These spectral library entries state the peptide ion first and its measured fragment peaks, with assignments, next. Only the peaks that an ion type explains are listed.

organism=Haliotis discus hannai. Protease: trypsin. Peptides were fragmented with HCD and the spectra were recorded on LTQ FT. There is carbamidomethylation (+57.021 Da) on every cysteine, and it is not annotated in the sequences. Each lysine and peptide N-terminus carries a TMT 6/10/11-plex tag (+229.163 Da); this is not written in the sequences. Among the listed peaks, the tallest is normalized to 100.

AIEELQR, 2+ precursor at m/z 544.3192
158.092 (14) "y1-NH3+"; 175.119 (78) "y1+"; 230.170 (63) "tag ion"; 242.149 (8) "int. LQ"; 243.134 (6) "int. IE"; 259.092 (7) "int. EE"; 273.212 (20) "a1+"; 286.150 (15) "y2-NH3+"
301.207 (41) "b1+"; 303.177 (8) "y2+"; 372.176 (8) "int. IEE"; 386.296 (8) "a2+"; 414.291 (29) "b2+"; 416.261 (29) "y3+"; 515.337 (8) "a3+"; 644.380 (17) "a4+"
672.375 (100) "b4+"; 674.345 (11) "y5+"; 757.463 (9) "a5+"; 785.458 (29) "b5+"; 787.429 (16) "y6+"
How sure: probable, 95%